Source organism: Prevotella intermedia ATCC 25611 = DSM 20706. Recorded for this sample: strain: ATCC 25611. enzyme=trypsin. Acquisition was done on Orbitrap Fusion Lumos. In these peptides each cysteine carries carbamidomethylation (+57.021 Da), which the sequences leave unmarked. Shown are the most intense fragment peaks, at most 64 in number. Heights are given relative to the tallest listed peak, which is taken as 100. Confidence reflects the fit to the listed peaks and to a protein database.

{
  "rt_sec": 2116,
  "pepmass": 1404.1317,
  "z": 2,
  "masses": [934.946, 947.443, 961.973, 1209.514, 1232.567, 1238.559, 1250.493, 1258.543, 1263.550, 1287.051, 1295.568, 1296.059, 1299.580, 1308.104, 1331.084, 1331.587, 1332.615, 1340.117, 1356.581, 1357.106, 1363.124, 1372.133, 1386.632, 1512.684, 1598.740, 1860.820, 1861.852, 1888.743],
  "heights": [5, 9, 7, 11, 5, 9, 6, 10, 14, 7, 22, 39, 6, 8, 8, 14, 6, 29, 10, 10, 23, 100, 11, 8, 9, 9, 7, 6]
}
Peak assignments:
  1598.740 y13
  1860.820 y15
  947.443 b8
  1209.514 b10
  1888.743 b15
  1295.568 b21++
  1331.084 b22++
  1331.587 y22-NH3++
  1287.051 b21-NH3++
  1372.133 prec-CH4SO++
  1296.059 b21++ iso1
Proposed peptide: KVM(+15.99)SELQDM(+15.99)DESHYYMITQLDAK
Probability correct: 55%
Neutral mass: 2806.249 Da